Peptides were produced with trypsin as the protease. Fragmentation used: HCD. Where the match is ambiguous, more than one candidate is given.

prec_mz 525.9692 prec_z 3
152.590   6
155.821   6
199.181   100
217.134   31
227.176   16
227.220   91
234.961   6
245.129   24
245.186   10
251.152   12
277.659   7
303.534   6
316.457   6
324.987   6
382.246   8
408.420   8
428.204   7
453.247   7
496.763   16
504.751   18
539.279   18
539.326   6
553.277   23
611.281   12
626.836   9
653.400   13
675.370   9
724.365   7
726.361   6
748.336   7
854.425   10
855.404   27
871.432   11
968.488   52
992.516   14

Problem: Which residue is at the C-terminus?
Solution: Leucine or isoleucine, written L/I.

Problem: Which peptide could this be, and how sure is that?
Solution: LLPFLSHDSALHIL 99%

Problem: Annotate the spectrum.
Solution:
199.181 a2
496.763 y9^2
227.176 b2
992.516 y9
653.400 y6
245.186 y2
626.836 y11^2
675.370 y12^2
382.246 y3
453.247 y8^2

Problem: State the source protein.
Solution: PAT1 homolog 2 (patl2, E7FAC4), residues 547 to 560.

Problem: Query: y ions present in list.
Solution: y2, y3, y6, y8, y9, y11 and y12.

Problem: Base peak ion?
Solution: It is a2 at m/z 199.181: the first 2 residues (LL), charge 1+, minus CO.

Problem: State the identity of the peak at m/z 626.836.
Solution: Peak at m/z 626.836, assigned y11^2: the last 11 residues (FLSHDSALHIL), charge 2+.